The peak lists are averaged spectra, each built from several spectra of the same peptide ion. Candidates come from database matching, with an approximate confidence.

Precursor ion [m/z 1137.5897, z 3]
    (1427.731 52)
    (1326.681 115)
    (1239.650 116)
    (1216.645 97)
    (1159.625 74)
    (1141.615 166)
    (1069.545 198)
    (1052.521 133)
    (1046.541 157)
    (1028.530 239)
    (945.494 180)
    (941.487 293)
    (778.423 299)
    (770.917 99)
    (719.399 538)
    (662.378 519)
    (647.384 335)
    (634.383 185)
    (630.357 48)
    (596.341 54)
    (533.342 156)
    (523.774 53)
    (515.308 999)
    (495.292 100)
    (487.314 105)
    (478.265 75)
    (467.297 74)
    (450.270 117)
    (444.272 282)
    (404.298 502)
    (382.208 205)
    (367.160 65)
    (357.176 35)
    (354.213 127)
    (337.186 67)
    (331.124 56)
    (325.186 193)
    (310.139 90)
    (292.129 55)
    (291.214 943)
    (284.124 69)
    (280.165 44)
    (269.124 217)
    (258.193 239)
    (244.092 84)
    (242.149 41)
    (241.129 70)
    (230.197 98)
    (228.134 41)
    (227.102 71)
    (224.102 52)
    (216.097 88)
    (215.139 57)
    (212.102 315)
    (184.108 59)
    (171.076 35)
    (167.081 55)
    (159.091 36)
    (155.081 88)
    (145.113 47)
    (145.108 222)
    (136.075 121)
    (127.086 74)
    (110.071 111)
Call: (+144.10)-IWAFGPETIGPNLLTDNTSGIQYMNEIK(+144.10)
How sure: 99%
Modifications: an iTRAQ 4-plex tag on the N-terminus and an iTRAQ 4-plex tag on K28
Theoretical neutral mass: 3409.7472 Da
Bonds covered: 19 of 27
Order taken from the database: P6-E7, P11-N12, L13-T18, G20-I21
Fragment assignments: int GP-CO 127.086; immonium Y 136.075; tag ion 145.108; int GP 155.081; immonium W 159.091; int PN-CO 184.108; int PN 212.102; int TI 215.139; int NT 216.097; int PE 227.102; int NL 228.134; a1 230.197; int IQ 242.149; int NE 244.092; b1 258.193; int GPN 269.124; int GPE 284.124; y1 291.214; int QY 292.129; int PNL 325.186; int TDN 331.124; int NEI 357.176; int IGPN 382.208; y2 404.298; b2 444.272; a3 487.314; b3 515.308; y3 533.342; y4-NH3 630.357; a4 634.383; y4 647.384; b4 662.378; b5 719.399; y5 778.423; y6 941.487; b7 945.494; b8-H2O 1028.530; b8 1046.541; y7-NH3 1052.521; y7 1069.545; b9-H2O 1141.615; b9 1159.625; b10 1216.645; y9 1239.650; y10 1326.681; b12 1427.731

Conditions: Taxon: Plasmodium falciparum. Fragmentation used: HCD.